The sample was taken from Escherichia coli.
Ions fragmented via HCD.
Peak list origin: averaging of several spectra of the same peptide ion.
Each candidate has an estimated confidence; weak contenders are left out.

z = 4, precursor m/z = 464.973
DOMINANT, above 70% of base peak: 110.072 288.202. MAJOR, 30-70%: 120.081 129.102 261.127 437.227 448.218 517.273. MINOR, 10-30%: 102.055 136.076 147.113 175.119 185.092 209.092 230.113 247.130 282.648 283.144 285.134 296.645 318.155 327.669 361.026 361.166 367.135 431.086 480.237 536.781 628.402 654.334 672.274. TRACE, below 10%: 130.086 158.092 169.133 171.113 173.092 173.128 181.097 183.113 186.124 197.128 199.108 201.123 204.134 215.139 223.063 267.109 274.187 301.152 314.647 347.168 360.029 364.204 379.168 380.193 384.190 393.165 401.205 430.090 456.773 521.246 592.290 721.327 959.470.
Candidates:
* HKDGM[Oxidation]AEIGTFHGGDLR [0.90]
Intensity explained: 47%; Backbone bonds with an ion: 7 of 16; Organism: Escherichia coli; Stretches of unproven order: H1-E7, G9-T10, G13-D15
Peak assignments:
* 102.055 = E immonium
* 110.072 = H immonium
* 120.081 = F immonium
* 158.092 = y1-NH3
* 171.113 = internal IG
* 175.119 = y1
* 285.134 = internal FH
* 288.202 = y2
* 301.152 = internal KDG
* 327.669 = y6 2+
* 367.135 = internal HGGD
* 393.165 = b7 2+
* 401.205 = y7 2+
* 480.237 = y9 2+
* 517.273 = y5
* 521.246 = b5-CH4SO
* 536.781 = y10 2+
* 592.290 = y11-H2O 2+
* 654.334 = y6
* 721.327 = b7-CH4SO
* 959.470 = y9